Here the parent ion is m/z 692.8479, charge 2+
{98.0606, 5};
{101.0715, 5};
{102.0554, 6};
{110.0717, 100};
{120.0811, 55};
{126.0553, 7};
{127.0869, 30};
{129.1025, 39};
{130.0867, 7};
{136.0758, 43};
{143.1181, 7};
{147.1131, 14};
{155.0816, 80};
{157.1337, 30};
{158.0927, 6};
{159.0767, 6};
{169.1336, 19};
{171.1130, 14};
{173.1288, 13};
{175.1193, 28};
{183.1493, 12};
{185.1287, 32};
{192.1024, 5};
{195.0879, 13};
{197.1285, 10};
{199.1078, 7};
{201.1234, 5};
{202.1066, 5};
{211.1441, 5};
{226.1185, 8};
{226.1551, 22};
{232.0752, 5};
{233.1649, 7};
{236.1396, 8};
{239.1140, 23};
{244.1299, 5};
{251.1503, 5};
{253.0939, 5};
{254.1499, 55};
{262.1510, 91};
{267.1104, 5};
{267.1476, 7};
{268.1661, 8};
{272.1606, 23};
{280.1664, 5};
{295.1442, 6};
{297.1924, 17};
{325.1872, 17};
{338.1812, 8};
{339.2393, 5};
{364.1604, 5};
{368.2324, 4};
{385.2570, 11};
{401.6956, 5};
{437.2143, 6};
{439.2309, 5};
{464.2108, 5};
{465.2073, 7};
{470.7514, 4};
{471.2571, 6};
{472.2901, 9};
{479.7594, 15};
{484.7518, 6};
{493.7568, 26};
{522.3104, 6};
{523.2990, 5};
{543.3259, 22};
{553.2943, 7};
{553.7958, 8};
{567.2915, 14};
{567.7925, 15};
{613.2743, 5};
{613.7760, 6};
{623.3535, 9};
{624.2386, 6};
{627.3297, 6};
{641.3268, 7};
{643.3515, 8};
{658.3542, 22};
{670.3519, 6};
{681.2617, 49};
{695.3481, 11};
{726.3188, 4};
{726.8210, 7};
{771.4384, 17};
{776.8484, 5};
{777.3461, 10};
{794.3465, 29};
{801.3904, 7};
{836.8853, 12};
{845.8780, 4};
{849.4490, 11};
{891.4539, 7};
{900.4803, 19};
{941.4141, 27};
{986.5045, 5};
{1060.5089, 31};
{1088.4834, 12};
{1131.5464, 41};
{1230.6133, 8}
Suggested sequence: GPVAC(cam)EIDASPLR [0.99]
Protein: Cathepsin Z-like proteinase (Esi_0011_0056, D8LCL2)
Residues: 185-197
Peak identities: [(102.06, "imm. E"), (127.09, "a2"), (155.08, "b2"), (158.09, "y1-17"), (175.12, "y1"), (226.16, "a3"), (236.14, "b3-18"), (254.15, "b3"), (268.17, "internal PVA"), (297.19, "a4"), (325.19, "b4"), (368.23, "y3-17"), (385.26, "y3"), (472.29, "y4"), (543.33, "y5"), (641.33, "y6-17"), (658.35, "y6"), (771.44, "y7"), (900.48, "y8"), (1060.51, "y9"), (1131.55, "y10"), (1230.61, "y11")]
Further peaks fit a co-eluting peptide: LASIHTPEHFFIGC(cam)SDSR, charge 3, m/z 692.00; its peaks: b2 185.13, y2 262.15, b3 272.16, y4 464.21, b6 623.35, y5 624.24, y6 681.26, y7 794.35, b8 849.45, y8 941.41, b9 986.50, y9 1088.48

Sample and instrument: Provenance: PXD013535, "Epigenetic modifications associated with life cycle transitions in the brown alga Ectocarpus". Sample organism: Ectocarpus siliculosus. The study surveys histone post-translational modifications in the brown alga Ectocarpus by mass spectrometry of gel-purified histones. It combines this census with ChIP-seq and RNA-seq of sporophyte and gametophyte generations to relate histone marks to generation-biased gene expression. The deposited runs are identification runs. Digest: trypsin. Fragmentation was carried out by HCD, with Q Exactive HF-X as the instrument.